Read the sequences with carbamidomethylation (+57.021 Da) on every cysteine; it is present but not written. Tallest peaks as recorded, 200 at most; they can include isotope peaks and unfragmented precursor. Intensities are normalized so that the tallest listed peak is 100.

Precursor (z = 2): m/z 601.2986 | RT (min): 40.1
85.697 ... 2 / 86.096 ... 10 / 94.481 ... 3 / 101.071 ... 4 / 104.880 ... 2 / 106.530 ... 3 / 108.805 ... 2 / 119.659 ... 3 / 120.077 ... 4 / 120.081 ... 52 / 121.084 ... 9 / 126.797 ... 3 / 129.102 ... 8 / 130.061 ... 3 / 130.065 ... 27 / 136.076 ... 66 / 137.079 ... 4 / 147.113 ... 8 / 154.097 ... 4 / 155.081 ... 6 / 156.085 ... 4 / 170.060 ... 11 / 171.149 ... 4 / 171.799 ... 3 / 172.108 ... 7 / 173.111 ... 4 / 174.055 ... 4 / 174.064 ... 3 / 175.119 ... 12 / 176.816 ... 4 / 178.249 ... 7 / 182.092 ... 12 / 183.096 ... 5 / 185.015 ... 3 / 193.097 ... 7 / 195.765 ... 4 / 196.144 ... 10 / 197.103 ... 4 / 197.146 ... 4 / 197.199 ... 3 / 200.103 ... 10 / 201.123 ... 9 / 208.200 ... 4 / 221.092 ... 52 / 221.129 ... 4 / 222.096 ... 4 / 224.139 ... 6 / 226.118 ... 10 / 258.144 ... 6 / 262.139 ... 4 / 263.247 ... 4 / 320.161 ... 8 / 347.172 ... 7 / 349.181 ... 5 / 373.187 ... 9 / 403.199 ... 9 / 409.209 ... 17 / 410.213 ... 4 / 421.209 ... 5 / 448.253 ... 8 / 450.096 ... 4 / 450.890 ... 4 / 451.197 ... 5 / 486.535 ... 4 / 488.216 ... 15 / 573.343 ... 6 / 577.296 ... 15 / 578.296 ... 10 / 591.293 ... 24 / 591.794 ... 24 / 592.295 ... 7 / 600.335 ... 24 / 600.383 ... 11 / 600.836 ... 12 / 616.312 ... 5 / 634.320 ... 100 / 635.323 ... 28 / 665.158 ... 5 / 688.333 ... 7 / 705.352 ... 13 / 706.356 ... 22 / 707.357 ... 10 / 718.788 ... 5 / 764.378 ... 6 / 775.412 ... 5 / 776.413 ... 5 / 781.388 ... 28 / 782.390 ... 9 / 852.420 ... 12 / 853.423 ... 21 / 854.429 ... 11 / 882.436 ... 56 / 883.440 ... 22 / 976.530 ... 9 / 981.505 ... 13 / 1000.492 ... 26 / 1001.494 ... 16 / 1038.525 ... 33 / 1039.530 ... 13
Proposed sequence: YGVTFPQFDK, probability 0.99
Modified residues: none | Molecular formula: C58H80N12O16 | Theoretical neutral mass: 1200.5815 Da | Cleavages seen: 8 of 9 | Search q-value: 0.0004 | Termini: one end was not made by the enzyme
Assigned peaks: 147.113 (y1 +K), 262.139 (y2 +D), 409.209 (y3 +F), 634.320 (y5 +PQ), 781.388 (y6 +F), 882.436 (y7 +T), 981.505 (y8 +V), 1038.525 (y9 +G), 221.092 (b2 +YG), 320.161 (b3 +V), 421.209 (b4 +T), 129.102 (y1-H2O), 616.312 (y5-H2O), 403.199 (b4-H2O), 193.097 (a2), 201.123 (int(VT)), 226.118 (int(PQ)), 258.144 (int(GVT)), 373.187 (int(FPQ)), 488.216 (int(PQFD)), 101.071 (imm. Q), 120.081 (imm. F), 136.076 (imm. Y), 121.084 (imm. F+i), 137.079 (imm. Y+i), 222.096 (b2+i), 410.213 (y3+i), 635.323 (y5+i), 782.390 (y6+i), 883.440 (y7+i), 1039.530 (y9+i)

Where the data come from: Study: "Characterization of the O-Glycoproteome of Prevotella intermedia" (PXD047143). Sample organism: Prevotella intermedia ATCC 25611 = DSM 20706. Recorded for this sample: strain: ATCC 25611. Protease for the digest: trypsin. Instrument | Orbitrap Fusion Lumos.